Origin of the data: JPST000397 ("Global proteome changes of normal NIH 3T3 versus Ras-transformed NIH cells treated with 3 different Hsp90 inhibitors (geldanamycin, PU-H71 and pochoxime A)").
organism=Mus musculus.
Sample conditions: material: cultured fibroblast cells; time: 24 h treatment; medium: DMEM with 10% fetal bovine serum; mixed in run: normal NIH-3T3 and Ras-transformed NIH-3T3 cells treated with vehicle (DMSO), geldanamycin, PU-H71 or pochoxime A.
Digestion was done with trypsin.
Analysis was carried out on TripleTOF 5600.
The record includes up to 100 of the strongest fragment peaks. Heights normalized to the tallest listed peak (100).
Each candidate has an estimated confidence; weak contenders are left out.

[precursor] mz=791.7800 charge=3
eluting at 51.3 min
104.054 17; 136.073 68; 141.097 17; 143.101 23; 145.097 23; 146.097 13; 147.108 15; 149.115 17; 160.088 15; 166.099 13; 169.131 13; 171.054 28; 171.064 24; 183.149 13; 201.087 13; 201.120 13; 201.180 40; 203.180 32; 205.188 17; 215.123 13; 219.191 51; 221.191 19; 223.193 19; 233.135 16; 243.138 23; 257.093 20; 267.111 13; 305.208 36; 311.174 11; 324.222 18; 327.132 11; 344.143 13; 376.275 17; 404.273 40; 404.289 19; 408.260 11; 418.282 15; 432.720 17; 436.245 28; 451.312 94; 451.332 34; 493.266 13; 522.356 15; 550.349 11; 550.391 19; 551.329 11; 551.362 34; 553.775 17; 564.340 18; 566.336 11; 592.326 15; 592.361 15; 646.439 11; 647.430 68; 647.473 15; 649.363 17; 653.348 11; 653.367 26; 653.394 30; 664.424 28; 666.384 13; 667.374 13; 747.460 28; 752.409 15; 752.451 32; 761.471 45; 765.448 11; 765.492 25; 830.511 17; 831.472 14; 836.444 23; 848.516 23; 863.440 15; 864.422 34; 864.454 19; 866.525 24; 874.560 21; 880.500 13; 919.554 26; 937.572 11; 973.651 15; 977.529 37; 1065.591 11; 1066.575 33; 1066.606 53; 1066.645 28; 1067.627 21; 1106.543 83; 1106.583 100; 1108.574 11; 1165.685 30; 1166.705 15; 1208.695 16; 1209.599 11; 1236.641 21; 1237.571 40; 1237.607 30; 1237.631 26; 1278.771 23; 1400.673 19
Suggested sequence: [+304.2054]-VFLTTAEVISQQVSDK[+304.2054] [99%]
Chemical formula: C92[13C]14H177N25[15N]2O33; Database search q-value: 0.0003; Species: Mus musculus; Order not fixed by the main ion series: V1-L3, S10-Q11
Peak assignments:
451.312  y1
566.336  y2
653.367  y3
664.424  b3
747.460  b4-H2O
752.451  y4
765.492  b4
848.516  b5-H2O
866.525  b5
880.500  y5
919.554  b6-H2O
937.572  b6
1066.606  b7
1165.685  b8
1208.695  y8
1278.771  b9